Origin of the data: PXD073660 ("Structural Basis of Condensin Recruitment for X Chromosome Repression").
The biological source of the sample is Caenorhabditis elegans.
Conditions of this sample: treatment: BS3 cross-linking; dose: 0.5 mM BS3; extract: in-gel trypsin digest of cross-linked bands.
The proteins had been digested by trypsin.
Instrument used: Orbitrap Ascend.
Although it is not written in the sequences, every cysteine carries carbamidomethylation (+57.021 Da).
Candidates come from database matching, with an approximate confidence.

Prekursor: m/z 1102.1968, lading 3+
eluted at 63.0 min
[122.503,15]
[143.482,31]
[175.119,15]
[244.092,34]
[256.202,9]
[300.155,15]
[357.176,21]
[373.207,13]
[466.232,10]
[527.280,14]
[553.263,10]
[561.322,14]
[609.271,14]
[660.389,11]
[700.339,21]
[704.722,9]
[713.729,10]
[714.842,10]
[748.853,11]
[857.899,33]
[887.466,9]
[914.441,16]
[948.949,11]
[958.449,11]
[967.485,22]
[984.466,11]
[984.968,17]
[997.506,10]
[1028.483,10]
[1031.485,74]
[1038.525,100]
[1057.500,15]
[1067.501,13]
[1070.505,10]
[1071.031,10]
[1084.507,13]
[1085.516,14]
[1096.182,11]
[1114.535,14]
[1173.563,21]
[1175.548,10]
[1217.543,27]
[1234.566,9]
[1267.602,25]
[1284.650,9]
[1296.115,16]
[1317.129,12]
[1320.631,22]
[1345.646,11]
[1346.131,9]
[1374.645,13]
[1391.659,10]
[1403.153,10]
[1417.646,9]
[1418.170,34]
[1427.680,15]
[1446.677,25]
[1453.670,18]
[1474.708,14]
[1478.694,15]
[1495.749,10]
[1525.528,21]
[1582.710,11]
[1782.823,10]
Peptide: unidentified